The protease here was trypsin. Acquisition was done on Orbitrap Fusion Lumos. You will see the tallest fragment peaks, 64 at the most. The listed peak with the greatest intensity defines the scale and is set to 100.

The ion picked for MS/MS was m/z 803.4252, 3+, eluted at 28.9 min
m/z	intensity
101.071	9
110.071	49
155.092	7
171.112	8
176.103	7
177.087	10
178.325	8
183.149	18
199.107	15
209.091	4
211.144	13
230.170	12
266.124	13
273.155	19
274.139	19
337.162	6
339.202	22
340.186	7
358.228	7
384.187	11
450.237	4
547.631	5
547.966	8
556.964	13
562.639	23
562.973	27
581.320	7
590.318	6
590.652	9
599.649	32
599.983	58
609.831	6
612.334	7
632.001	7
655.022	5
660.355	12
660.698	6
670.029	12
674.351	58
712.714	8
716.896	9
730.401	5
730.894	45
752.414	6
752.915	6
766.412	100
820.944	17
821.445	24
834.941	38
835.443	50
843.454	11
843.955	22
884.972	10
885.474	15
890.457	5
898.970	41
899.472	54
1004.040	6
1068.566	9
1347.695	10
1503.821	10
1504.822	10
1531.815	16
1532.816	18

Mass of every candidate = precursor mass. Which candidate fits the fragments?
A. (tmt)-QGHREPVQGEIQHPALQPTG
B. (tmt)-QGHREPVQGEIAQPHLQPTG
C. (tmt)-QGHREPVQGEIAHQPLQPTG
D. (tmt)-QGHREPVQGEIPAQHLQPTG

(tmt)-QGHREPVQGEIAHQPLQPTG (C). Matching the b and y ions to the spectrum gives 9 for A, 11 for B, 14 for C and 9 for D.

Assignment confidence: 0.99
Peaks accounted for: 766.412 b12++, 674.351 b10++, 899.472 b14++ isotope, 835.443 b13++ isotope, 110.071 H immonium, 730.894 b11++, 898.970 b14++, 834.941 b13++, 339.202 QPL internal, 274.139 y3, 1532.816 b12 isotope, 1531.815 b12, 230.170 cleaved tag, 384.187 y4-H2O, 1347.695 b10, 1504.822 a12 isotope, 1503.821 a12, 177.087 y2, 101.071 Q immonium, 612.334 y6, 358.228 b1, 581.320 b8++, 609.831 b9++, 1004.040 b16++, 337.162 AHQ internal, 890.457 b14-NH3++